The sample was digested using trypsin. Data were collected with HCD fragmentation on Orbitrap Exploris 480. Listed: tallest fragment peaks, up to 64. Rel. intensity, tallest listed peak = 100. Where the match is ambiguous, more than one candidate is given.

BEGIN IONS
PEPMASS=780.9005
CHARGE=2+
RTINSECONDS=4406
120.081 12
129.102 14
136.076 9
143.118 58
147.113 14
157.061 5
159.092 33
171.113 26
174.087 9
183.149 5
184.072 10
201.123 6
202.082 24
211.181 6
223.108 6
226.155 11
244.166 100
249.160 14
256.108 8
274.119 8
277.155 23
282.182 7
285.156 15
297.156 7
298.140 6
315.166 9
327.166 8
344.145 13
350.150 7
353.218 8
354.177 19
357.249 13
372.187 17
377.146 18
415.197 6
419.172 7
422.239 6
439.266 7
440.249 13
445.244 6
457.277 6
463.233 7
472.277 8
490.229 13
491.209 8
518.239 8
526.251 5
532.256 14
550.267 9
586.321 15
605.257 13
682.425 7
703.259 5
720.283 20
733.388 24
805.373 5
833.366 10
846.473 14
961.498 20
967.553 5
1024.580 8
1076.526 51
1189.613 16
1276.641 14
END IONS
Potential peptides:
1. GLNSLDDLFNDIPK (99%)
Modified residues: none
Elemental formula: C69H109N17O24
Bond coverage: 12 of 13
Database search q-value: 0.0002
Measured neutral mass: 1559.786 Da
Order not fixed by the main ion series: G1-L2
Annotated peaks:
ion	m/z
Imm-F	120.08
y1-H2O	129.10
a2	143.12
y1	147.11
b2	171.11
NS-CO internal	174.09
NS-H2O internal	184.07
SL internal	201.12
NS internal	202.08
y2-H2O	226.16
y2	244.17
b3	285.16
LNS-H2O internal	297.16
LNS internal	315.17
LDD internal	344.15
b4-H2O	354.18
y3	357.25
b4	372.19
FND internal	377.15
y4	472.28
DLFN internal	490.23
y5	586.32
y6	733.39
y7	846.47
y8	961.50
y9	1076.53
y10	1189.61
y11	1276.64